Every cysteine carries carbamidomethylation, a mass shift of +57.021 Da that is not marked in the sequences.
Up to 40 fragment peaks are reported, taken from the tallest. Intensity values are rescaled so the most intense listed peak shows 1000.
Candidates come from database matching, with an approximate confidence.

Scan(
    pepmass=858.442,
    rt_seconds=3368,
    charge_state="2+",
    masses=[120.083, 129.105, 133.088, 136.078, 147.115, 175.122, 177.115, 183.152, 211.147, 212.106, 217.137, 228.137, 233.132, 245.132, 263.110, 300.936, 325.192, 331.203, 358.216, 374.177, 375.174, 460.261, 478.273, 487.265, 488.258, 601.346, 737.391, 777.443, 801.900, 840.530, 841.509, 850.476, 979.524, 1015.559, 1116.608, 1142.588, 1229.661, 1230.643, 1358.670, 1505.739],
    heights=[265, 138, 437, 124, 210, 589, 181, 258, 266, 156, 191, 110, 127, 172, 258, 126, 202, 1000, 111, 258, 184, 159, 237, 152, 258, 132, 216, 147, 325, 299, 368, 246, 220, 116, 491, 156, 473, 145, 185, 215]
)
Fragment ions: y1 (147.115), y3 (331.203), y4 (478.273), y7 (737.391), y8 (850.476), y9 (979.524), y10 (1142.588), y12 (1358.670), y13 (1505.739), y14 2+ (801.900), b2 (211.147), b3 (358.216), b4 (487.265), y1-H2O (129.105), y4-H2O (460.261), a2 (183.152), internal PF-CO (217.137), internal PF (245.132), internal PFE (374.177), imm(F) (120.083), imm(Y) (136.078)
Proposed peptides: {"LPFESYELSTAFPSK": "firm"}
Molecular formula: C81H118N16O25; Monoisotopic mass: 1714.8454 Da; Bond coverage: 11 of 14; From protein: Class Ib ribonucleoside-diphosphate reductase assembly flavoprotein NrdI (BTBSAS_210027, A0A1D2K882); Species: Brochothrix thermosphacta; Neutral mass: 1714.869 Da; Stretches of unproven order: S9-A11, P13-S14
Probable second peptide in the scan: YPNLITDNVLQEGIK (2+), giving b3 (375.174), b4 (488.258), b5 (601.346), y9 (1015.559), y10 (1116.608)

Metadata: Conditions of this sample: material: bacterial cells; medium: meat simulation medium; time: exponential growth phase. Proteolysis: trypsin. Tandem mass spectra were obtained on Q Exactive HF-X by means of HCD fragmentation.